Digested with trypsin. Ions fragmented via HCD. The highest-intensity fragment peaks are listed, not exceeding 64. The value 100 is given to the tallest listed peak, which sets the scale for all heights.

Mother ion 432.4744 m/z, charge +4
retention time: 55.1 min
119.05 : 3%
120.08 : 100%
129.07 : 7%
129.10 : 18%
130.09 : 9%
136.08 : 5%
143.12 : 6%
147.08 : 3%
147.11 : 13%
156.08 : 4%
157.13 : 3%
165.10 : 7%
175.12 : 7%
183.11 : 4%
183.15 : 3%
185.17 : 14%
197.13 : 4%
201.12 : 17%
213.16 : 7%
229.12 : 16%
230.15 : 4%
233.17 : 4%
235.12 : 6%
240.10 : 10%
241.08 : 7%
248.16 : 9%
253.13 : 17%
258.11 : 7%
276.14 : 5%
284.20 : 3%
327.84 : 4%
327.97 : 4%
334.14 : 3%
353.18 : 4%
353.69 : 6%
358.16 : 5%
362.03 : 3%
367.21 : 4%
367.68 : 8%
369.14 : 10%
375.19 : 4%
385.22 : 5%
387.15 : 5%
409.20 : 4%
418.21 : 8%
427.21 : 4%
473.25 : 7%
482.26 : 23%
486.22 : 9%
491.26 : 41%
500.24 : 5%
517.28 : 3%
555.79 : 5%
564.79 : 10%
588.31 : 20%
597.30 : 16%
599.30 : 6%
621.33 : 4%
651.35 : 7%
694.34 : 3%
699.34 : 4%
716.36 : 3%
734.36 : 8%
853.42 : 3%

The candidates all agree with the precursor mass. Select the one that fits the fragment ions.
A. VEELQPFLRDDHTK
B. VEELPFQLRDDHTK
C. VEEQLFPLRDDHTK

VEEQLFPLRDDHTK, option C.

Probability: 0.99
Annotation: y1+ 147.11, y2+ 248.16, y3+ 385.22, y8++ 491.26, y8+++ 327.84, y9++ 564.79, y10++ 621.33, b2+ 229.12, b3+ 358.16, b4+ 486.22, b5+ 599.30, y1-H2O+ 129.10, y1-NH3+ 130.09, y2-H2O+ 230.15, y3-H2O+ 367.21, y8-H2O++ 482.26, y9-H2O++ 555.79, a2+ 201.12, internal EQ-H2O 240.10, internal EQ 258.11, internal EEQ-H2O 369.14, internal EEQ 387.15, internal EEQL 500.24, internal PLRDD 597.30, internal PLRDDH 734.36, Imm-F 120.08